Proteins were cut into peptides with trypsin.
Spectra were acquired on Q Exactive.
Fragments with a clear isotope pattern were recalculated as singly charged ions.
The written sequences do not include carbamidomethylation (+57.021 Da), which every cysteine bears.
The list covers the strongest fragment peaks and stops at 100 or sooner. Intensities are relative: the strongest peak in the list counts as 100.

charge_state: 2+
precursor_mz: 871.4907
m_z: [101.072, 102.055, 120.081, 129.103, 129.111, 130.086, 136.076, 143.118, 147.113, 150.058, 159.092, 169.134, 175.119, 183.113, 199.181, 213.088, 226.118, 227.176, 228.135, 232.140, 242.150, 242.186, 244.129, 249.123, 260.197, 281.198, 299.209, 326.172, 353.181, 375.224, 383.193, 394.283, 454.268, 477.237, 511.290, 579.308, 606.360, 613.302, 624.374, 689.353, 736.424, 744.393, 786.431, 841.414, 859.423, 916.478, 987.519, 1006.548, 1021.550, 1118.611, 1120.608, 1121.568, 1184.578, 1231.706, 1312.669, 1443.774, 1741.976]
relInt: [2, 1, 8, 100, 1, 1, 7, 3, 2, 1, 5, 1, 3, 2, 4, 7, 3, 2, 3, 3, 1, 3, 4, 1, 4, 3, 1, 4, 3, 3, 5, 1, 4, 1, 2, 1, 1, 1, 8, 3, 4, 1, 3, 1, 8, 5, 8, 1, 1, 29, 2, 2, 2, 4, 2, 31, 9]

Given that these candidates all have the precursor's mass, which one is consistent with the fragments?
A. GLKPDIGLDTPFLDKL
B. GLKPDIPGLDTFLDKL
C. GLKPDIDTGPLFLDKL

B, which is GLKPDIPGLDTFLDKL. Matched b and y fragment ions: 9 for A, 12 for B and 9 for C.

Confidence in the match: almost certain
Fragment assignments: immonium F = 120.081; a2 = 143.118; y2-H2O = 242.186; y2 = 260.197; b3-H2O = 281.198; b3 = 299.209; int(PDI) = 326.172; y3 = 375.224; int(DIPG) = 383.193; int(LKPD) = 454.268; int(LDTF) = 477.237; b5 = 511.290; b6-H2O = 606.360; b6 = 624.374; y6 = 736.424; y14²⁺ = 786.431; b10 = 1006.548; y9 = 1021.550; y10 = 1118.611; y11 = 1231.706; y13 = 1443.774; p = 1741.976